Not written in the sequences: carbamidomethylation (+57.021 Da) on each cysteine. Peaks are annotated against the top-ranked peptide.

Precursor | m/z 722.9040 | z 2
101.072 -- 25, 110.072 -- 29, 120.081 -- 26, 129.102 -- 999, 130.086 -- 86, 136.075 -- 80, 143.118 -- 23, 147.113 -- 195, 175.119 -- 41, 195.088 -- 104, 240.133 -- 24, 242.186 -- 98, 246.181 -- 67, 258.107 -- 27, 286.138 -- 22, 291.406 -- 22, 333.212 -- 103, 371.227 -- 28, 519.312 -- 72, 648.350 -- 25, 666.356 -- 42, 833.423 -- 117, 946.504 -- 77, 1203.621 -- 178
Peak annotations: 101.072 is immonium Q; 129.102 is y1-H2O; 130.086 is y1-NH3; 147.113 is y1; 242.186 is b2; 246.181 is y2; 258.107 is int(EQ); 333.212 is y3; 371.227 is b3; 519.312 is y5; 648.350 is y6; 666.356 is y12++; 833.423 is y8; 946.504 is y9; 1203.621 is y11
First choice: IKEQLNAESVSVK
Assignment confidence: 0.99
Modifications: none
Intensity explained: 85%
Bonds covered: 10 of 12
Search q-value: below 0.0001
Order not fixed by the main ion series: N6-A7, S9-V10

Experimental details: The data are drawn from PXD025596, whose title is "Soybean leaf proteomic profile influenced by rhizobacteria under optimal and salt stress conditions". Organism of origin: Glycine max. Digestion protease: trypsin. Acquired on Q Exactive HF.